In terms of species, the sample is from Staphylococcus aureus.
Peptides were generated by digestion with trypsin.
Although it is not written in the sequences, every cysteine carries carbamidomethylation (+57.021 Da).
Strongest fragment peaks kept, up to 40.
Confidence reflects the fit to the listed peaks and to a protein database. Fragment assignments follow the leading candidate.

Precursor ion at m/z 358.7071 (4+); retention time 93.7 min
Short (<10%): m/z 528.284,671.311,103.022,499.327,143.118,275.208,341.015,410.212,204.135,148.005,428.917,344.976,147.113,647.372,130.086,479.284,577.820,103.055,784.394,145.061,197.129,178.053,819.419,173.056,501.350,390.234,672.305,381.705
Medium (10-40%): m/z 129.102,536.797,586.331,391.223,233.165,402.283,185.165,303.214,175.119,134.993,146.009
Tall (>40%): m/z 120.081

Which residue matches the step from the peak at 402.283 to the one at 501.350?
The residue matching the gap of 99.067 is valine (V), residue mass 99.068.

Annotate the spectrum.
120.081 -> Imm-F; 175.119 -> y1; 233.165 -> a2; 303.214 -> y2; 391.223 -> y10 3+; 402.283 -> y3; 428.917 -> y11 3+; 479.284 -> y8 2+; 501.350 -> y4; 528.284 -> y9-NH3 2+; 536.797 -> y9 2+; 577.820 -> y10-NH3 2+; 586.331 -> y10 2+

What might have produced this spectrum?
FLVDREGNVVKR (prob. 99%)